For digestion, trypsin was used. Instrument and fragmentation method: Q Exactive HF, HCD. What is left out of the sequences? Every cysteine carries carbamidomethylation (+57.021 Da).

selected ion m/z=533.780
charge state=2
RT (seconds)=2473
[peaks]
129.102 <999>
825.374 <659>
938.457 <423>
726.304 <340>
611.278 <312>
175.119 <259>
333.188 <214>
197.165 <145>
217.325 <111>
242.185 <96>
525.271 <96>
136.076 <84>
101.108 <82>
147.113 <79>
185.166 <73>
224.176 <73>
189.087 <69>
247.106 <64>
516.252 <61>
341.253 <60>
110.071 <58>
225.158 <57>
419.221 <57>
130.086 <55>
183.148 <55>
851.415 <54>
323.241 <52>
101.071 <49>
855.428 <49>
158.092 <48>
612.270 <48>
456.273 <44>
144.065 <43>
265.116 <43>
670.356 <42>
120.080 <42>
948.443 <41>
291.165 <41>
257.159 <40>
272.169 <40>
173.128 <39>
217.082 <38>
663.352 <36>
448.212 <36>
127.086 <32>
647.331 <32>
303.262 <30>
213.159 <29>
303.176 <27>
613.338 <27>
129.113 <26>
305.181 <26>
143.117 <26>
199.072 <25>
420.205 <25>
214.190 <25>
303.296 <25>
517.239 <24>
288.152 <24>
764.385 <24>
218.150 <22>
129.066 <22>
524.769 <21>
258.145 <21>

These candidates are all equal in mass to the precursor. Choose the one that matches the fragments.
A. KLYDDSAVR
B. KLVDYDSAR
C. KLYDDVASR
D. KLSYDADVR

Choice B, KLVDYDSAR. Matched b and y ion counts: 4 for A, 9 for B, 5 for C and 4 for D.

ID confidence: confident, 99%
Identified fragments:
101.11 → a1+
129.11 → immonium R
136.08 → immonium Y
158.09 → y1-NH3+
175.12 → y1+
185.17 → internal LV-CO
213.16 → internal LV
214.19 → a2+
224.18 → b2-H2O+
225.16 → b2-NH3+
242.19 → b2+
323.24 → b3-H2O+
333.19 → y3+
341.25 → b3+
448.21 → y4+
524.77 → prec-H2O++
525.27 → prec-NH3++
611.28 → y5+
726.30 → y6+
825.37 → y7+
938.46 → y8+